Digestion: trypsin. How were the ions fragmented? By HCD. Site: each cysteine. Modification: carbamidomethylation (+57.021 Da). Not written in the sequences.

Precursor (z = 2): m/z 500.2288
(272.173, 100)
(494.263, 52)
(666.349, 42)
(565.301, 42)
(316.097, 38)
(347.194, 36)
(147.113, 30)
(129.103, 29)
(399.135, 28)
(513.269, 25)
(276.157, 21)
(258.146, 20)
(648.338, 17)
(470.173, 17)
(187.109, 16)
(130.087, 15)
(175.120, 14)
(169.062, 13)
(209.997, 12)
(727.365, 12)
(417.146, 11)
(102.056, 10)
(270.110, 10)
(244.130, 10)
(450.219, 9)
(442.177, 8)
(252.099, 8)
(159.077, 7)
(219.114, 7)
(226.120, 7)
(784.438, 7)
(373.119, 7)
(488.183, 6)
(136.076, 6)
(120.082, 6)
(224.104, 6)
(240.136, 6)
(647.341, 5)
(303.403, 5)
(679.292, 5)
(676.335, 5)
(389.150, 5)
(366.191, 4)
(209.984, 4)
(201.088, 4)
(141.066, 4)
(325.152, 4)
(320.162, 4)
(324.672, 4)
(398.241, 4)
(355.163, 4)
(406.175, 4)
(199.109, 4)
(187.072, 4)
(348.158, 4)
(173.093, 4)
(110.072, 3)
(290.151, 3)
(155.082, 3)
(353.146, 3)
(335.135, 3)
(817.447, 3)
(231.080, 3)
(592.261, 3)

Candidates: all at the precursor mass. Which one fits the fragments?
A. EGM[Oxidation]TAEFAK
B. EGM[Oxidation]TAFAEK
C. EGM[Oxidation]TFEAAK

B

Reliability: 0.99
Interpreted peaks: y4+ (494.263) | y6+ (666.349) | y5+ (565.301) | b3-H2O+ (316.097) | y3+ (347.194) | y1+ (147.113) | y1-H2O+ (129.103) | y2+ (276.157) | y2-H2O+ (258.146) | y6-H2O+ (648.338) | y1-NH3+ (130.087) | b2-H2O+ (169.062) | b4-H2O+ (417.146) | a1+ (102.056) | b3-CH4SO+ (270.110) | a2+ (159.077) | int AF (219.114) | b5-H2O+ (488.183) | imm F (120.082) | int AE (201.088) | int TAF (320.162) | y6-H2O++ (324.672) | b2+ (187.072) | int FAE (348.158) | int TA (173.093) | int AFA (290.151) | int TA-H2O (155.082)